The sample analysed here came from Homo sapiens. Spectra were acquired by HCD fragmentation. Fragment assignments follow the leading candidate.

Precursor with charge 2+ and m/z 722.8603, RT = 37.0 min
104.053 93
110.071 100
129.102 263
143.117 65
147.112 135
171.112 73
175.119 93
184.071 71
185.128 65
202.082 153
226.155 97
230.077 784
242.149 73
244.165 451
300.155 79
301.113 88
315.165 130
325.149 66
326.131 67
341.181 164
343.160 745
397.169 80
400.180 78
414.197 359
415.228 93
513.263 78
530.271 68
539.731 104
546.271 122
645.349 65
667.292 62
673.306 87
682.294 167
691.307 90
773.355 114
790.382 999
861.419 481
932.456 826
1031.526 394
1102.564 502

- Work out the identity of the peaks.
  y1 175.119 | y6 530.271 | y8 790.382 | y9 861.419 | y10 932.456 | y11 1031.526 | y12 1102.564 | b2 230.077 | b3 343.160 | b4 414.197 | b5 513.263 | y8-NH3 773.355 | b3-H2O 325.149 | b3-NH3 326.131 | b4-NH3 397.169 | a2 202.082 | a3 315.165 | int(AV-CO) 143.117 | int(AV) 171.112 | int(IA) 185.128 | int(AVA) 242.149 | int(DIA) 300.155

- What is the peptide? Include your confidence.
  1. NDIAVAAPYGGPSGR (prob. 99%)